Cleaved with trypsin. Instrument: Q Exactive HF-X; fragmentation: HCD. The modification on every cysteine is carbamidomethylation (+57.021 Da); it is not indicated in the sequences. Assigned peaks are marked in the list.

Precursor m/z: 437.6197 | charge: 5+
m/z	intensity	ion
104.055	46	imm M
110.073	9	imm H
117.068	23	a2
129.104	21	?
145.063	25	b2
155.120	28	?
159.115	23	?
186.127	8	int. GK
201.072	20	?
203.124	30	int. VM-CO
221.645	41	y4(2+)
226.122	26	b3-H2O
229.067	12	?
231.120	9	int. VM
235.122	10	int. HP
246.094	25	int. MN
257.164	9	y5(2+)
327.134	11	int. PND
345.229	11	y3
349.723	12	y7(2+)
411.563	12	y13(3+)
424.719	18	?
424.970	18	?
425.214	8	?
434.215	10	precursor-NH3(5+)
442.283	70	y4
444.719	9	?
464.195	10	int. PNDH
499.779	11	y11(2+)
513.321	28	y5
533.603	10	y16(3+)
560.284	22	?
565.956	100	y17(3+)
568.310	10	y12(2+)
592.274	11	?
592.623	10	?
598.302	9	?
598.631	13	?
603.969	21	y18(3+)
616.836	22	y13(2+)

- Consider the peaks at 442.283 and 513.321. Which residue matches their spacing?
  The spacing of 71.038 matches alanine (A), whose residue mass is 71.037.

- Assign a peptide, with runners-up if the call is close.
  GSVMNPNDHPHGGGEGKAPIGR - 99%

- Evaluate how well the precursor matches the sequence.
  The theoretical value, m/z 437.6131, yields a relative error of +15.1 ppm.

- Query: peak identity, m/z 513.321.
  Assignment for m/z 513.321: y5, i.e. the last 5 residues (APIGR), charge 1+.

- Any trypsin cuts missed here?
  1, on the C-terminal side of K17.